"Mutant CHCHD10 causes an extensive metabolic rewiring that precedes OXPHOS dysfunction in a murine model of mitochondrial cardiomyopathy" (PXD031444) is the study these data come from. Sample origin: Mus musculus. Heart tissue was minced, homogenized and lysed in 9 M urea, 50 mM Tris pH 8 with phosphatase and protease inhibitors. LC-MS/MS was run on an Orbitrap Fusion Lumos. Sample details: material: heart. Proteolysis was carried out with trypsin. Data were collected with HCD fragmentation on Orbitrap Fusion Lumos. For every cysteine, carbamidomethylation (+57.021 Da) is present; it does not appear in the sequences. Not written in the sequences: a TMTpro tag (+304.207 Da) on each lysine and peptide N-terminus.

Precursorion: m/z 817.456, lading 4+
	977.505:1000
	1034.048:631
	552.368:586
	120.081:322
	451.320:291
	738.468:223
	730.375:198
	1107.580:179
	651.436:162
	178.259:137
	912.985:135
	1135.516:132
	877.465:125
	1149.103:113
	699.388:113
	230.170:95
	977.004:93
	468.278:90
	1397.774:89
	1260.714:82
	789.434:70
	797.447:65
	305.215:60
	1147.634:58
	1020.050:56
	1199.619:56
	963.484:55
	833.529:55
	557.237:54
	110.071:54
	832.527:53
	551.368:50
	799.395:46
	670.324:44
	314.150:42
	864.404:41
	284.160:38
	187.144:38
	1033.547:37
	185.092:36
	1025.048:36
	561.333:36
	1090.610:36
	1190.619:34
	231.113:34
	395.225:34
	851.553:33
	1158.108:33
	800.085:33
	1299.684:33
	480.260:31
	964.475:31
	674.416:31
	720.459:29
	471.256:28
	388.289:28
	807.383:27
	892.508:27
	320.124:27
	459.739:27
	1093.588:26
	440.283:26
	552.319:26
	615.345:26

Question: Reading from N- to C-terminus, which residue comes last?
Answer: Lysine, written K.

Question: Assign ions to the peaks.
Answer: 451.320 -> y1, 552.368 -> y2, 651.436 -> y3, 738.468 -> y4, 851.553 -> y5, 561.333 -> b2, 674.416 -> b3, 1090.610 -> b7, 1147.634 -> b8, 1260.714 -> b9, 1397.774 -> b10, 699.388 -> b10^2, 797.447 -> b12^2, 877.465 -> b13^2, 912.985 -> b14^2, 1034.048 -> b16^2, 1107.580 -> b17^2, 1158.108 -> b18^2, 720.459 -> y4-H2O, 1025.048 -> b16-H2O^2, 1149.103 -> b18-H2O^2, 1199.619 -> b19-H2O^2, 1299.684 -> b21-H2O^2, 557.237 -> int. PVCAE, 670.324 -> int. PVCAEI, 110.071 -> imm. H, 120.081 -> imm. F, 305.215 -> tag ion

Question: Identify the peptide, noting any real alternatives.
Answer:
#1 QQLDSTIGIHPVCAEIFTTLSVTK (prob. 99%)

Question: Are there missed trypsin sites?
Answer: Missed cleavages: none.

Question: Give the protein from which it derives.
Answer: Thioredoxin reductase 1, cytoplasmic (Txnrd1, Q9JMH6), residues 577 to 600.